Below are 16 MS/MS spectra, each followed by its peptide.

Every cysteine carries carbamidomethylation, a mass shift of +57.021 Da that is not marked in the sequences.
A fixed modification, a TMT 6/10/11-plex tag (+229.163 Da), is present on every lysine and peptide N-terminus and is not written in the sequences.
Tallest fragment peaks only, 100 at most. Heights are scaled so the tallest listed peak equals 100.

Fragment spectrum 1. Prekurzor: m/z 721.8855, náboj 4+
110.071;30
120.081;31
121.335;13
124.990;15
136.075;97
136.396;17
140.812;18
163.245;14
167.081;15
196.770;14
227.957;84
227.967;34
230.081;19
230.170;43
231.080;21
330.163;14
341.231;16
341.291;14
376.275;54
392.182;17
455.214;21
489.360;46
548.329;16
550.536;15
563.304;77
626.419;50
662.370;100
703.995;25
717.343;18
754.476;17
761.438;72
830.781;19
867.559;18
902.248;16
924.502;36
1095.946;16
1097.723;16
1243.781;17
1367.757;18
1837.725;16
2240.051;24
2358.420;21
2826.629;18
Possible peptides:
  GFEVVYM[+15.9949]TEPIDEYVIQHLK	0.90
Bond coverage: 9 of 19; Protein: Heat shock protein 83 (Hsp83, P02828)
Annotated peaks:
| m/z | ion |
|---|---|
| 110.071 | immonium H |
| 120.081 | immonium F |
| 136.075 | immonium Y |
| 230.170 | cleaved tag |
| 376.275 | y1 |
| 392.182 | int EYV |
| 455.214 | int EPID |
| 489.360 | y2 |
| 563.304 | b3 |
| 626.419 | y3 |
| 662.370 | b4 |
| 717.343 | int PIDEYV |
| 754.476 | y4 |
| 761.438 | b5 |
| 867.559 | y5 |
| 924.502 | b6 |

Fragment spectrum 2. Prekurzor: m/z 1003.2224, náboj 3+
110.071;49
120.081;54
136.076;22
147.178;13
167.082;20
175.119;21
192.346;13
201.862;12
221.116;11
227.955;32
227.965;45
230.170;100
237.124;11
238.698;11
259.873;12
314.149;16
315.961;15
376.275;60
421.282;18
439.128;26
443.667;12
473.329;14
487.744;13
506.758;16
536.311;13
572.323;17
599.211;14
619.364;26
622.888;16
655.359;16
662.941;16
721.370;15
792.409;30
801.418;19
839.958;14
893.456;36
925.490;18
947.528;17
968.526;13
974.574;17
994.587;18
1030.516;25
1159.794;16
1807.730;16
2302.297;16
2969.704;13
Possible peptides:
  TNFEATHPPILIDNGLAILENEK	0.90
Bond coverage: 9 of 22; Protein: Chloride intracellular channel Clic (Clic, Q9VY78)
Annotated peaks:
| m/z | ion |
|---|---|
| 110.071 | immonium H |
| 120.081 | immonium F |
| 230.170 | cleaved tag |
| 376.275 | y1 |
| 421.282 | int PPIL |
| 506.758 | b7-H2O++ |
| 619.364 | y3 |
| 721.370 | b4 |
| 792.409 | b5 |
| 839.958 | b13++ |
| 893.456 | b6 |
| 925.490 | b15++ |
| 974.574 | y6 |
| 1030.516 | b7 |

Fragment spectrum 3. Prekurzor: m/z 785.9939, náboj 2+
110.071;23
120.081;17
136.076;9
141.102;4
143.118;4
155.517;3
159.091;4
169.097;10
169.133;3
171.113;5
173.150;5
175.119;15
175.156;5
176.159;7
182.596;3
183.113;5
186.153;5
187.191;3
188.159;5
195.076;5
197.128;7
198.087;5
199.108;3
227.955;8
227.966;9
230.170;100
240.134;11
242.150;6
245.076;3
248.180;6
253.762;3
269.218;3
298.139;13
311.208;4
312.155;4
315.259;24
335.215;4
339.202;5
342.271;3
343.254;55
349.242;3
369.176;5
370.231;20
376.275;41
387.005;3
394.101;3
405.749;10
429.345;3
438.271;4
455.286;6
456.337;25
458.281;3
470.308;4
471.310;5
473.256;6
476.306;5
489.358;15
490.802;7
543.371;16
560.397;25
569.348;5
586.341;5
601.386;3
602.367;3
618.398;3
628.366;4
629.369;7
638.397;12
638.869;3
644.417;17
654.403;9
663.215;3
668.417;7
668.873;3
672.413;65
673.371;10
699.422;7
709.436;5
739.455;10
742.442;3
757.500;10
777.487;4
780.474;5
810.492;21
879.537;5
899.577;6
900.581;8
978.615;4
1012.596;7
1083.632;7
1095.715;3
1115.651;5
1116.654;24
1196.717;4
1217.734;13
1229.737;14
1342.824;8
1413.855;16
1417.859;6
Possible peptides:
  LISEIPEALK	0.99
Bond coverage: 7 of 9
Annotated peaks:
| m/z | ion |
|---|---|
| 230.170 | cleaved tag |
| 298.139 | int PEA |
| 315.259 | a1 |
| 343.254 | b1 |
| 376.275 | y1 |
| 456.337 | b2 |
| 489.358 | y2 |
| 543.371 | b3 |
| 560.397 | y3 |
| 644.417 | a4 |
| 654.403 | b4-H2O |
| 672.413 | b4 |
| 777.487 | precursor-NH3++ |
| 899.577 | y6 |
| 1115.651 | y8 |

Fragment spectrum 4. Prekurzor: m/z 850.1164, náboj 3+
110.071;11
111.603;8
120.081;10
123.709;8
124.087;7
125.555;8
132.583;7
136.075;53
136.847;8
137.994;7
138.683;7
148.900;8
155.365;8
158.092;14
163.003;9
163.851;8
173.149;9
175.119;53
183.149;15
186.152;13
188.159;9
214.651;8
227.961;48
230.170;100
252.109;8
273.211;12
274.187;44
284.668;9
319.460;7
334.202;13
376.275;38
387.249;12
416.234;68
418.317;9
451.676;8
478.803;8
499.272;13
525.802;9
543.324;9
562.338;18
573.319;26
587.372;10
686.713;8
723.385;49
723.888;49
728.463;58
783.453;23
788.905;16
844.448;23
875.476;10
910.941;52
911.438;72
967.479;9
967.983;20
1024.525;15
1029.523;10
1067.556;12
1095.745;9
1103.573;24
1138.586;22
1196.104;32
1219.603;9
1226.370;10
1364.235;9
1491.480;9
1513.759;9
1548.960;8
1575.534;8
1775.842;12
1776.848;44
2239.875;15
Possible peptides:
  ADKPGGTTSGDMEDLLVEVR	0.90
Bond coverage: 9 of 19; Protein: Fragile X messenger ribonucleoprotein 1, isoform G (Fmr1, A0A0B4K618)
Annotated peaks:
| m/z | ion |
|---|---|
| 158.092 | y1-NH3 |
| 175.119 | y1 |
| 230.170 | cleaved tag |
| 273.211 | a1 |
| 274.187 | y2 |
| 387.249 | b3++ |
| 416.234 | b2 |
| 543.324 | b7++ |
| 723.385 | b11++ |
| 723.888 | b11++ 13C |
| 728.463 | y6 |
| 788.905 | b12++ |
| 910.941 | b14++ |
| 911.438 | b14++ 13C |
| 967.479 | b15++ |
| 1103.573 | y9 |
| 1775.842 | y17 |

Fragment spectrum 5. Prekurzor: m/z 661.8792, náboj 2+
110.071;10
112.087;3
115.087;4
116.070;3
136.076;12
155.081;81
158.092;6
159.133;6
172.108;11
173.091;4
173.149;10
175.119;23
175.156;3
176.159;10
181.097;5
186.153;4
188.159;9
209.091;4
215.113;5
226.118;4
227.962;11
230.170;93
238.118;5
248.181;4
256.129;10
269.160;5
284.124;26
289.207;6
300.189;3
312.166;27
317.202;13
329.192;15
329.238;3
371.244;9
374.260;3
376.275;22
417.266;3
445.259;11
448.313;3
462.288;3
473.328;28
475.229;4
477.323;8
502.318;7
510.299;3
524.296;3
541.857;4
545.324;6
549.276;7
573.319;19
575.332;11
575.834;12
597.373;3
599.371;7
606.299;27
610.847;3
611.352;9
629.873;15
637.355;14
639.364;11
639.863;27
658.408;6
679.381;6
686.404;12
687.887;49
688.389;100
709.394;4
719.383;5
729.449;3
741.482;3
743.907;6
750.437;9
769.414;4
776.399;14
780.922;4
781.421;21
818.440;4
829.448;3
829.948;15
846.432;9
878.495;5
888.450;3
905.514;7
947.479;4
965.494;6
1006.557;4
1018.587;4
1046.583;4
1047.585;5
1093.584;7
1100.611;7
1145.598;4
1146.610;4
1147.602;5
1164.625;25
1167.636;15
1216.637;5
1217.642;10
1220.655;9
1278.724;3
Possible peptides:
  SQQLCTK	0.90
Bond coverage: 6 of 6; Protein: AT31531p (Liprin-beta, Q9VU88)
Annotated peaks:
| m/z | ion |
|---|---|
| 230.170 | cleaved tag |
| 289.207 | a1 |
| 317.202 | b1 |
| 376.275 | y1 |
| 417.266 | a2 |
| 445.259 | b2 |
| 477.323 | y2 |
| 545.324 | a3 |
| 573.319 | b3 |
| 637.355 | y3 |
| 658.408 | a4 |
| 686.404 | b4 |
| 750.437 | y4 |
| 818.440 | a5 |
| 846.432 | b5 |
| 878.495 | y5 |
| 947.479 | b6 |
| 1006.557 | y6 |

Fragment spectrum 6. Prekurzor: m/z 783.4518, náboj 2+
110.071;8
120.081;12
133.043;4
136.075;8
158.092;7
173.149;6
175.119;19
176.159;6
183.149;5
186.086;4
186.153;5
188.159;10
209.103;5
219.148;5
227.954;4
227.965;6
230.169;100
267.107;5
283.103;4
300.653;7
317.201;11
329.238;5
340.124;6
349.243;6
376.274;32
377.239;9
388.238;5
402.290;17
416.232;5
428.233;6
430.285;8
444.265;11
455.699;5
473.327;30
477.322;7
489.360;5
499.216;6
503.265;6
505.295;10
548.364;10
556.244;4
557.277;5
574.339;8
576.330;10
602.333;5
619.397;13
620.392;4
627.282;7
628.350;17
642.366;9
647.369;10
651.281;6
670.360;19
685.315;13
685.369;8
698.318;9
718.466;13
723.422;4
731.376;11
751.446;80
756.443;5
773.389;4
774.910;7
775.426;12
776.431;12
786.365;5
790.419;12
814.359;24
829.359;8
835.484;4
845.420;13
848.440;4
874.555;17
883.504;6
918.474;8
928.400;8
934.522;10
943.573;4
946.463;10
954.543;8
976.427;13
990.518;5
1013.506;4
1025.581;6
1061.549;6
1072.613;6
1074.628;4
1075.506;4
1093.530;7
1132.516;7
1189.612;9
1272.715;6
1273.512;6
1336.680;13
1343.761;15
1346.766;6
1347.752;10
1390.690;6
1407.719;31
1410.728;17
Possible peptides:
  SIM[+15.9949]DGVVAATK	0.90
Bond coverage: 8 of 10; Protein: Phosphoglycerate kinase (Pgk, Q01604)
Annotated peaks:
| m/z | ion |
|---|---|
| 230.169 | cleaved tag |
| 317.201 | b1 |
| 376.274 | y1 |
| 402.290 | a2 |
| 430.285 | b2 |
| 477.322 | y2 |
| 548.364 | y3 |
| 619.397 | y4 |
| 628.350 | b4-CH4SO |
| 685.369 | b5-CH4SO |
| 718.466 | y5 |
| 848.440 | b6 |
| 874.555 | y7 |
| 883.504 | b7-CH4SO |
| 954.543 | b8-CH4SO |
| 1025.581 | b9-CH4SO |
| 1072.613 | y9-CH4SO |

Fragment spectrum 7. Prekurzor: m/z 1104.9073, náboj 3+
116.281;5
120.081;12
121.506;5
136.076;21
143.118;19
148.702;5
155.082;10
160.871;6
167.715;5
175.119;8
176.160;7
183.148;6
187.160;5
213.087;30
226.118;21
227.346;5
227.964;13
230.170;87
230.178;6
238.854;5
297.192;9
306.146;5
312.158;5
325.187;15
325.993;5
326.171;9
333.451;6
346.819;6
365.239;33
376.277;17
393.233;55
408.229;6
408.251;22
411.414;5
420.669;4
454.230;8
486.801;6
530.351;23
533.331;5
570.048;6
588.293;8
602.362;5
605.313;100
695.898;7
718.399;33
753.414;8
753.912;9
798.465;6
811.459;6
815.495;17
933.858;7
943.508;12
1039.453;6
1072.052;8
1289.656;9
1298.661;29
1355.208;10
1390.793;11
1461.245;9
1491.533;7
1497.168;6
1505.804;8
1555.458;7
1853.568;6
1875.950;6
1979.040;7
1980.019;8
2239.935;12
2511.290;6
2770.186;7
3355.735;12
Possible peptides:
  YPDIPGAVEYGITSDDLFSLDREPGK	0.90
Bond coverage: 10 of 25; Protein: Thioredoxin reductase 1, mitochondrial (Trxr1, P91938)
Annotated peaks:
| m/z | ion |
|---|---|
| 120.081 | immonium F |
| 136.076 | immonium Y |
| 155.082 | int PG |
| 213.087 | int PD |
| 226.118 | int PGA |
| 230.170 | cleaved tag |
| 325.187 | int PGAV |
| 326.171 | int PDI |
| 365.239 | a1 |
| 376.277 | y1 |
| 393.233 | b1 |
| 408.251 | y5++ |
| 454.230 | int PGAVE |
| 530.351 | y3 |
| 605.313 | b3 |
| 695.898 | y10++ |
| 718.399 | b4 |
| 753.414 | y11++ |
| 753.912 | y11++ 13C |
| 798.465 | y5-NH3 |
| 815.495 | y5 |
| 943.508 | b7 |
| 1289.656 | y22-NH3++ |
| 1390.793 | y10 |
| 1505.804 | y11 |
| 1979.040 | y16 |

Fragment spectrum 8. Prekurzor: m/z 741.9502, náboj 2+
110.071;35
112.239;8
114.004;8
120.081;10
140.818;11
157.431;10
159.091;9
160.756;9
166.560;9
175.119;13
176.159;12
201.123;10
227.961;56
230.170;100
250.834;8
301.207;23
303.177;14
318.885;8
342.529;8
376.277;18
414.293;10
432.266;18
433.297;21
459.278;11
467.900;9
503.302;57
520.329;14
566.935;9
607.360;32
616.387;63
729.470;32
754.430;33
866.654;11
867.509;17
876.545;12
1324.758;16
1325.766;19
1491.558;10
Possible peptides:
  TTALIFSSGK	0.99
Bond coverage: 8 of 9; Protein: TATA-box-binding protein (Tbp, P20227)
Annotated peaks:
| m/z | ion |
|---|---|
| 120.081 | immonium F |
| 230.170 | cleaved tag |
| 376.277 | y1 |
| 432.266 | b2 |
| 433.297 | y2 |
| 503.302 | b3 |
| 520.329 | y3 |
| 607.360 | y4 |
| 616.387 | b4 |
| 729.470 | b5 |
| 754.430 | y5 |
| 867.509 | y6 |
| 876.545 | b6 |

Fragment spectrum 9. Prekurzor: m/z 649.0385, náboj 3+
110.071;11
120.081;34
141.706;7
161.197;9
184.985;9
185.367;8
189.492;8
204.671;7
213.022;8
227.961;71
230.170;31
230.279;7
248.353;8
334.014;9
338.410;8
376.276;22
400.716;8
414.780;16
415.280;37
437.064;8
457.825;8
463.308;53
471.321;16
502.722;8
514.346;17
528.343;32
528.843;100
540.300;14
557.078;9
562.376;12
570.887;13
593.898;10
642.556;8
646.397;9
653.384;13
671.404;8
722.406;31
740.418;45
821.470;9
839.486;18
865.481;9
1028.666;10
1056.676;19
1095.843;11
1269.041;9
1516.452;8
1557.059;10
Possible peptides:
  YFLSVLQDTSVSK	0.99
Bond coverage: 8 of 12
Annotated peaks:
| m/z | ion |
|---|---|
| 120.081 | immonium F |
| 230.170 | cleaved tag |
| 376.276 | y1 |
| 463.308 | y2 |
| 540.300 | b2 |
| 562.376 | y3 |
| 653.384 | b3 |
| 722.406 | b4-H2O |
| 740.418 | b4 |
| 821.470 | b5-H2O |
| 839.486 | b5 |
| 865.481 | y6 |

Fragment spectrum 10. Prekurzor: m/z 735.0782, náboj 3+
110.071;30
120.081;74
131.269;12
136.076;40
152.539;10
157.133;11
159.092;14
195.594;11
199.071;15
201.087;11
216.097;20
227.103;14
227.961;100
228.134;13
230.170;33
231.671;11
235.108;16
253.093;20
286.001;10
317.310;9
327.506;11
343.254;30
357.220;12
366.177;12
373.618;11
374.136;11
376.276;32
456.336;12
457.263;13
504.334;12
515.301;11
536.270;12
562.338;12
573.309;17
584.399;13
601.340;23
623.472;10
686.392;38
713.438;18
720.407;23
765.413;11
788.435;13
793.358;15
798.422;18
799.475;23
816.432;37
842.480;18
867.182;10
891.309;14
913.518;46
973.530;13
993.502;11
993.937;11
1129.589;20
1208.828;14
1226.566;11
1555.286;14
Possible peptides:
  EVDLINIALDSAGTADK	0.99
Bond coverage: 8 of 16; Protein: Terribly reduced optic lobes, isoform BD (trol, A0ACD4DAU3)
Annotated peaks:
| m/z | ion |
|---|---|
| 230.170 | cleaved tag |
| 376.276 | y1 |
| 562.338 | y3 |
| 573.309 | b3 |
| 686.392 | b4 |
| 720.407 | y5 |
| 799.475 | b5 |
| 913.518 | b6 |
| 993.502 | y8 |

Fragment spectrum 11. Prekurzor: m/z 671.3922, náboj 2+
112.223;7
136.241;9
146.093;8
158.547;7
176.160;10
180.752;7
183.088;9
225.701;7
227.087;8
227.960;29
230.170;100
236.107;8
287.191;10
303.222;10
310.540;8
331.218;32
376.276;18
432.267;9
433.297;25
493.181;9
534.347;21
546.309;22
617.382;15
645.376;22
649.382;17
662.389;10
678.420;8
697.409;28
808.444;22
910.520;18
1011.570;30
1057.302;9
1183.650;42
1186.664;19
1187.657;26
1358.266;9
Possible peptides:
  TTGGVYTGK	0.99
Bond coverage: 7 of 8
Annotated peaks:
| m/z | ion |
|---|---|
| 230.170 | cleaved tag |
| 303.222 | a1 |
| 331.218 | b1 |
| 376.276 | y1 |
| 432.267 | b2 |
| 433.297 | y2 |
| 534.347 | y3 |
| 546.309 | b4 |
| 617.382 | a5 |
| 645.376 | b5 |
| 662.389 | precursor-H2O++ |
| 697.409 | y4 |
| 808.444 | b6 |
| 910.520 | y7 |
| 1011.570 | y8 |

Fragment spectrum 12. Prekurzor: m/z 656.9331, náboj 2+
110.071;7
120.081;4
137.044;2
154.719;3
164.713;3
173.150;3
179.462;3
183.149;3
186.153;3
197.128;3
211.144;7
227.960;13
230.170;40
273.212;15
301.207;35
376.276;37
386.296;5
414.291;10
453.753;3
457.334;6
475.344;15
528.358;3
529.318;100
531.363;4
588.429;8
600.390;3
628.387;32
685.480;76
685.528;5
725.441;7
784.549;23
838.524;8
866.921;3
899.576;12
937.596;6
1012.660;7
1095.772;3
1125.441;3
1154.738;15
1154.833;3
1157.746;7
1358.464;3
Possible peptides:
  AIDVPLVK	0.99
Bond coverage: 7 of 7
Annotated peaks:
| m/z | ion |
|---|---|
| 183.149 | int PL-CO |
| 197.128 | int VP |
| 211.144 | int PL |
| 230.170 | cleaved tag |
| 273.212 | a1 |
| 301.207 | b1 |
| 376.276 | y1 |
| 386.296 | a2 |
| 414.291 | b2 |
| 457.334 | y2-H2O |
| 475.344 | y2 |
| 529.318 | b3 |
| 588.429 | y3 |
| 600.390 | a4 |
| 628.387 | b4 |
| 685.480 | y4 |
| 725.441 | b5 |
| 784.549 | y5 |
| 838.524 | b6 |
| 899.576 | y6 |
| 937.596 | b7 |
| 1012.660 | y7 |

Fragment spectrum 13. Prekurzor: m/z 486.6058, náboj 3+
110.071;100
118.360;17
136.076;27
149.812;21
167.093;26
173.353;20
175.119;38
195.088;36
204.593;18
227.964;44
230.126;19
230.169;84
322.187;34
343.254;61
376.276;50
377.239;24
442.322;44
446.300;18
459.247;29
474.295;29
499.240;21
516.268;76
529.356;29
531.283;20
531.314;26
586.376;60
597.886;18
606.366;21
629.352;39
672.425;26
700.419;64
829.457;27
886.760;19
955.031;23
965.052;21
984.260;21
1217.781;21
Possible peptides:
  IVSGNELGHFR	0.99
Bond coverage: 10 of 10; Protein: Cadherin-related tumor suppressor (ft, P33450)
Annotated peaks:
| m/z | ion |
|---|---|
| 110.071 | immonium H |
| 167.093 | int GH-CO |
| 175.119 | y1 |
| 195.088 | int GH |
| 230.126 | y3++ |
| 230.169 | cleaved tag |
| 322.187 | y2 |
| 343.254 | b1 |
| 442.322 | b2 |
| 459.247 | y3 |
| 499.240 | y4-NH3 |
| 516.268 | y4 |
| 529.356 | b3 |
| 586.376 | b4 |
| 629.352 | y5 |
| 672.425 | a5 |
| 700.419 | b5 |
| 829.457 | b6 |

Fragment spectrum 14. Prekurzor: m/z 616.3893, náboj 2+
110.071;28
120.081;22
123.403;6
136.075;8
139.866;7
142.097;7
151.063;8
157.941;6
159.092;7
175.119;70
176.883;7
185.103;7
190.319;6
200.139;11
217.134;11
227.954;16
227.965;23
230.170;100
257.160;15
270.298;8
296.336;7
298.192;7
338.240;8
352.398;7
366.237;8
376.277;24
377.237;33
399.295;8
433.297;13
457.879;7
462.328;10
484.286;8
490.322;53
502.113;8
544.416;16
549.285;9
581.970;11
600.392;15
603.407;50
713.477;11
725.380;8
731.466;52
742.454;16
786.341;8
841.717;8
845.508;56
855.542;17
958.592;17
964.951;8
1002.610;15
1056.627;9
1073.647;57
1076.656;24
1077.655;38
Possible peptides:
  FLLQNIVR	0.99
Bond coverage: 7 of 7; Protein: Isoleucine--tRNA ligase, cytoplasmic (IleRS, Q8MSW0)
Annotated peaks:
| m/z | ion |
|---|---|
| 120.081 | immonium F |
| 175.119 | y1 |
| 230.170 | cleaved tag |
| 257.160 | y2-NH3 |
| 377.237 | b1 |
| 462.328 | a2 |
| 484.286 | y4-NH3 |
| 490.322 | b2 |
| 603.407 | b3 |
| 731.466 | b4 |
| 742.454 | y6 |
| 845.508 | b5 |
| 855.542 | y7 |
| 958.592 | b6 |

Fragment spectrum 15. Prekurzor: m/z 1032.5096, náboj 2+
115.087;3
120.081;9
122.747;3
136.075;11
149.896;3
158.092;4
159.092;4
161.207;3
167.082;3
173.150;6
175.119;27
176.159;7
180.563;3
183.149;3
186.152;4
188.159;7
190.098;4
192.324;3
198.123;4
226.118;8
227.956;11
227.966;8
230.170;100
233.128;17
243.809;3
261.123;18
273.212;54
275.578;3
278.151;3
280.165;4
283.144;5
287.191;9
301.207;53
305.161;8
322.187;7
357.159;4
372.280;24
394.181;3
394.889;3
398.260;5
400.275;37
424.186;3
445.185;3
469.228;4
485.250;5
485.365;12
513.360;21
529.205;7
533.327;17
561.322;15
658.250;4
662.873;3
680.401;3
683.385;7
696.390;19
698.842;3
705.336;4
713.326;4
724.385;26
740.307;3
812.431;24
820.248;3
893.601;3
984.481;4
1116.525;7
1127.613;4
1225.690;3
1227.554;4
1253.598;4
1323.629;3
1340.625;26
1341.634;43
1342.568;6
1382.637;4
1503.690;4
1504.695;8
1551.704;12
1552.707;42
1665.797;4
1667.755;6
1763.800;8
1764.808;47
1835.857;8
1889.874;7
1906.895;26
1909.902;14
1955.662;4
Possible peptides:
  APYYPQMGDEVVYFR	0.99
Bond coverage: 10 of 14; Protein: BRWD3 (BRWD3, Q9VC96)
Annotated peaks:
| m/z | ion |
|---|---|
| 120.081 | immonium F |
| 136.075 | immonium Y |
| 158.092 | y1-NH3 |
| 175.119 | y1 |
| 230.170 | cleaved tag |
| 273.212 | a1 |
| 301.207 | b1 |
| 305.161 | y2-NH3 |
| 322.187 | y2 |
| 357.159 | int PQM |
| 398.260 | b2 |
| 424.186 | int PYY |
| 485.250 | y3 |
| 529.205 | int PQMGD |
| 533.327 | a3 |
| 561.322 | b3 |
| 658.250 | int PQMGDE |
| 683.385 | y5 |
| 696.390 | a4 |
| 724.385 | b4 |
| 812.431 | y6 |
| 984.481 | y8 |
| 1340.625 | y11 |
| 1503.690 | y12 |
| 1763.800 | y14 |
| 1889.874 | b14 |

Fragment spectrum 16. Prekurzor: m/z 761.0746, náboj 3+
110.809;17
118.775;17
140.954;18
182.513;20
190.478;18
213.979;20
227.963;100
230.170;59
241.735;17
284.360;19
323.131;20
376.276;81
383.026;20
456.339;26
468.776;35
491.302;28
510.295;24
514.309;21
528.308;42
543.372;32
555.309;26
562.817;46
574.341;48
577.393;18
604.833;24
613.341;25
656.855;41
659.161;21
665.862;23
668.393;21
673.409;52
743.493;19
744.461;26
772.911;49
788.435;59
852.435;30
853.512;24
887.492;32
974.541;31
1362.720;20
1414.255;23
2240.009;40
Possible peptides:
  RGELPATTSTSVDVM[+15.9949]DK	0.90
Bond coverage: 7 of 16; Protein: Eukaryotic translation initiation factor 3 subunit C (eIF3c, A1ZAX1)
Annotated peaks:
| m/z | ion |
|---|---|
| 230.170 | cleaved tag |
| 376.276 | y1 |
| 468.776 | b7-H2O++ |
| 491.302 | y2 |
| 528.308 | b8++ |
| 555.309 | b3-NH3 |
| 562.817 | b9-H2O++ |
| 574.341 | y3-CH4SO |
| 613.341 | b10-H2O++ |
| 656.855 | b11-H2O++ |
| 665.862 | b11++ |
| 668.393 | b4-NH3 |
| 673.409 | y4-CH4SO |
| 772.911 | b13++ |
| 788.435 | y5-CH4SO |
| 852.435 | y5 |
| 853.512 | b6 |
| 974.541 | y7-CH4SO |

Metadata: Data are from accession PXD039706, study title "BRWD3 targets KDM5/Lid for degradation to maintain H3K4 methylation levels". Sample origin: Drosophila melanogaster. The sample: material: embryos; time: 18-24 h after egg laying; extract: anti-HA immunoprecipitation; mixed conditions: BRWD3-HA IP and Oregon-R control IP, 3 replicates each. The proteins underwent trypsin digestion. Fragment spectra were generated by HCD and measured on Orbitrap Fusion.